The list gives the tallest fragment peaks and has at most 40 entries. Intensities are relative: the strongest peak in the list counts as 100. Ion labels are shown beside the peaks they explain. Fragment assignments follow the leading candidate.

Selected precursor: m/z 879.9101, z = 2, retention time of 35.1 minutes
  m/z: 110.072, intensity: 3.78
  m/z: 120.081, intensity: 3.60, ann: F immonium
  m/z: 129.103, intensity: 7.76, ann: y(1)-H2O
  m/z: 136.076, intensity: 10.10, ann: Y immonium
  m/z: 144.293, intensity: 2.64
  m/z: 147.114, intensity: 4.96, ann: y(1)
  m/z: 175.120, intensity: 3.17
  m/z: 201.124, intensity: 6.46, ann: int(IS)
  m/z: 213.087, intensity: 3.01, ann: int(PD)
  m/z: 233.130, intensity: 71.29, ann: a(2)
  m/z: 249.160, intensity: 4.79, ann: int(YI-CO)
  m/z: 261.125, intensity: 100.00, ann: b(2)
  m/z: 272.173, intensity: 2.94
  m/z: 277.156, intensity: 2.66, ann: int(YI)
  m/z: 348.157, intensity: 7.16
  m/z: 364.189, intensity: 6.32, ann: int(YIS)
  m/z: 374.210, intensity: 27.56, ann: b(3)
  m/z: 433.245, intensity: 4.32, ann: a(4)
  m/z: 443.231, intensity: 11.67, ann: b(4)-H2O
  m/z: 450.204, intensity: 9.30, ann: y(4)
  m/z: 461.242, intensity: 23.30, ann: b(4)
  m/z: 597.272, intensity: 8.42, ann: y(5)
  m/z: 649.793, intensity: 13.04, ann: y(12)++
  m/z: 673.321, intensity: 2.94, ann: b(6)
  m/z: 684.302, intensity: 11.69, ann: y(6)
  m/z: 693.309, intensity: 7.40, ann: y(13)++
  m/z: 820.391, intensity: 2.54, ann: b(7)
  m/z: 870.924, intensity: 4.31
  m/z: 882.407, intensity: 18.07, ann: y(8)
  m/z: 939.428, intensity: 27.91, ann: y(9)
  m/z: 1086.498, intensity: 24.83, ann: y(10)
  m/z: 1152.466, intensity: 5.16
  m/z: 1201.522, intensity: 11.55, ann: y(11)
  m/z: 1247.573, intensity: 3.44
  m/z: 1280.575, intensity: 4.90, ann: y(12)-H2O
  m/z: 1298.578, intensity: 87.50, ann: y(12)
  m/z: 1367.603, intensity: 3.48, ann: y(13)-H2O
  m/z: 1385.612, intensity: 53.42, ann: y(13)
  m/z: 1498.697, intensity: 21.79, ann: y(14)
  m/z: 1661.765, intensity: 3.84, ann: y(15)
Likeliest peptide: PYISPDFGPTSFGMDK
Reliability: 0.99
Modified residues: none
Calculated mass: 1757.7971 Da
Mass error: +4.9 ppm
Intensity explained: 95%
From protein: Porin (DVU_0799, Q72DY0)
Residues: 325-340
Protein's organism: Nitratidesulfovibrio vulgaris
Precursor neutral mass: 1757.806 Da
Peptide ends: one end was not made by the enzyme
Residues the ladder does not order: P9-T10, G13-D15

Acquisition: The study covers Nitratidesulfovibrio vulgaris str. Hildenborough and Methanococcus maripaludis S2. The sample: material: whole cells; medium: CCMA medium, anaerobic, 37 °C; time: stationary phase. Digest: trypsin. Acquired on Orbitrap Exploris 480 with HCD.